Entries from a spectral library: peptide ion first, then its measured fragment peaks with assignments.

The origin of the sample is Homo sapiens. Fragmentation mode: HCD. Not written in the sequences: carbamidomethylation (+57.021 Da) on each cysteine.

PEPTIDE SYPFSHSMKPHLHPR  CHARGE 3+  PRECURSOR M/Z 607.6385
> 120.081 (40%) (Imm-F)
> 126.055 (26%)
> 129.102 (11%)
> 136.076 (10%) (Imm-Y)
> 138.055 (23%)
> 175.119 (13%) (y1)
> 186.076 (11%)
> 204.086 (29%)
> 217.133 (19%)
> 223.107 (85%) (a2)
> 249.123 (32%)
> 251.102 (10%) (b2)
> 272.171 (15%) (y2)
> 277.118 (21%)
> 359.203 (38%)
> 378.716 (11%) (y6 2+)
> 394.708 (10%)
> 409.230 (12%) (y3)
> 468.241 (18%)
> 468.743 (33%)
> 488.248 (15%)
> 489.245 (19%)
> 522.313 (13%) (y4)
> 524.272 (91%) (y13 3+)
> 542.277 (18%)
> 589.280 (15%)
> 597.792 (100%)
> 620.328 (13%) (y10 2+)
> 663.844 (35%) (y11 2+)
> 673.361 (15%)
> 674.363 (27%)
> 737.383 (15%) (y12 2+)
> 737.881 (17%) (y12 2+ isotope)
> 756.423 (46%) (y6)
> 771.380 (11%)
> 785.905 (85%) (y13 2+)
> 788.406 (26%)
> 789.409 (26%)
> 935.473 (16%)
> 936.479 (27%)
Posterior probability: 99%

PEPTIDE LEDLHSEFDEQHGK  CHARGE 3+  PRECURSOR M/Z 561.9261
> 120.081 (23%) (Imm-F)
> 129.103 (27%) (y1-H2O)
> 130.087 (13%) (y1-NH3)
> 136.076 (18%)
> 141.103 (17%)
> 147.113 (22%) (y1)
> 201.124 (12%)
> 204.135 (15%) (y2)
> 206.099 (12%)
> 215.139 (66%) (a2)
> 243.133 (32%) (b2)
> 251.122 (65%)
> 279.116 (28%)
> 310.176 (33%)
> 341.192 (25%) (y3)
> 358.162 (15%) (b3)
> 366.180 (19%)
> 399.150 (20%)
> 407.207 (21%)
> 448.199 (12%)
> 526.226 (44%)
> 598.291 (17%) (y5)
> 603.310 (100%)
> 607.263 (42%) (y10 2+)
> 653.296 (33%)
> 663.807 (14%) (y11 2+)
> 664.315 (15%)
> 712.311 (15%) (y12-H2O 2+)
> 713.319 (18%) (y6)
> 718.335 (23%)
> 721.320 (54%) (y12 2+)
> 742.274 (12%)
> 776.836 (30%) (y13-H2O 2+)
> 785.844 (41%) (y13 2+)
> 847.379 (48%)
> 860.385 (19%) (y7)
> 954.387 (27%)
> 989.432 (14%) (y8)
> 994.451 (21%)
> 1076.466 (41%) (y9)
Posterior probability: 99%

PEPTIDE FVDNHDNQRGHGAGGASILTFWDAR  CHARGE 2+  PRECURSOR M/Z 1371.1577
> 175.119 (10%) (y1)
> 229.130 (2%)
> 246.156 (100%) (y2)
> 361.184 (3%) (y3)
> 547.262 (2%) (y4)
> 694.331 (3%) (y5)
> 728.301 (7%) (b6)
> 795.380 (3%) (y6)
> 908.472 (3%) (y7)
> 973.965 (3%) (b19 2+)
> 998.505 (3%) (y19-H2O 2+)
> 998.995 (6%) (y19-NH3 2+)
> 1007.504 (52%) (y19 2+)
> 1056.509 (2%) (y20-NH3 2+)
> 1065.021 (5%) (y20 2+)
> 1084.482 (2%)
> 1098.515 (2%) (a9)
> 1126.499 (5%) (b9)
> 1133.550 (5%) (y21 2+)
> 1181.562 (5%) (y22-H2O 2+)
> 1182.057 (12%) (b22-H2O 2+)
> 1190.569 (67%) (y22 2+)
> 1236.633 (2%) (y11)
> 1239.576 (2%) (b23-H2O 2+)
> 1248.580 (8%) (b23 2+)
> 1293.629 (3%)
> 1303.592 (2%)
> 1320.589 (3%) (b11)
> 1332.631 (4%)
> 1340.645 (3%)
> 1341.136 (8%)
> 1349.144 (5%)
> 1353.641 (5%)
> 1354.133 (14%)
> 1362.148 (29%) (p-H2O 2+)
> 1362.644 (87%) (p-NH3 2+)
> 1421.722 (5%) (y14)
> 1558.772 (3%) (y15)
> 1615.800 (7%) (y16)
> 1768.852 (3%)
Posterior probability: 99%

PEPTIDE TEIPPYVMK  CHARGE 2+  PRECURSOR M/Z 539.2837
> 129.102 (3%) (y1-H2O)
> 136.075 (5%) (Imm-Y)
> 140.070 (11%)
> 147.112 (4%) (y1)
> 168.065 (11%)
> 170.044 (4%)
> 183.149 (3%)
> 185.091 (8%)
> 185.164 (37%)
> 203.102 (57%) (a2)
> 213.159 (35%)
> 227.101 (4%)
> 231.096 (100%) (b2)
> 261.122 (5%) (y2-NH3)
> 278.152 (4%) (y2)
> 281.221 (2%)
> 344.181 (3%) (b3)
> 358.174 (8%) (int(PPY))
> 360.189 (6%) (y3-NH3)
> 362.202 (5%)
> 367.698 (14%) (y6 2+)
> 376.183 (16%)
> 409.218 (3%)
> 429.247 (7%)
> 457.242 (16%) (int(PPYV))
> 522.300 (4%)
> 525.265 (13%)
> 570.328 (3%)
> 587.246 (3%)
> 588.281 (9%) (int(PPYVM))
> 606.292 (14%)
> 635.387 (4%)
> 637.335 (15%) (y5)
> 654.304 (5%)
> 716.377 (12%)
> 733.346 (4%)
> 734.386 (78%) (y6)
> 751.358 (35%)
> 847.467 (9%) (y7)
> 864.437 (7%)
Posterior probability: 99%

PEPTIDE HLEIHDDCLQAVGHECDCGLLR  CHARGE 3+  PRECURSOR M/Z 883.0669
> 223.155 (50%) (a2)
> 251.150 (99%) (b2)
> 288.202 (15%) (y2)
> 347.193 (29%)
> 362.182 (55%) (b3-H2O)
> 380.191 (51%) (b3)
> 493.275 (48%) (b4)
> 510.716 (14%) (b8 2+)
> 580.254 (37%) (y9 2+)
> 608.763 (24%) (y10 2+)
> 618.341 (55%) (y5)
> 631.281 (60%) (b10 2+)
> 658.297 (27%) (y11 2+)
> 666.805 (53%) (b11 2+)
> 745.359 (14%) (b6)
> 806.404 (38%)
> 837.376 (29%) (y21 3+)
> 875.428 (32%)
> 877.397 (41%) (p-NH3 3+)
> 878.069 (26%)
> 878.392 (42%)
> 893.398 (39%) (y7)
> 934.471 (28%)
> 951.917 (14%) (y16 2+)
> 953.401 (25%)
> 1009.433 (28%) (y17 2+)
> 1022.440 (42%) (y8)
> 1077.966 (53%) (y18 2+)
> 1135.006 (41%)
> 1148.591 (25%)
> 1190.526 (15%)
> 1199.024 (37%) (y20 2+)
> 1199.529 (61%) (y20 2+ isotope)
> 1216.519 (100%) (y10)
> 1218.519 (17%)
> 1256.069 (15%)
> 1315.589 (33%) (y11)
> 1316.621 (15%)
> 1387.617 (16%)
> 1433.668 (13%)
Posterior probability: 99%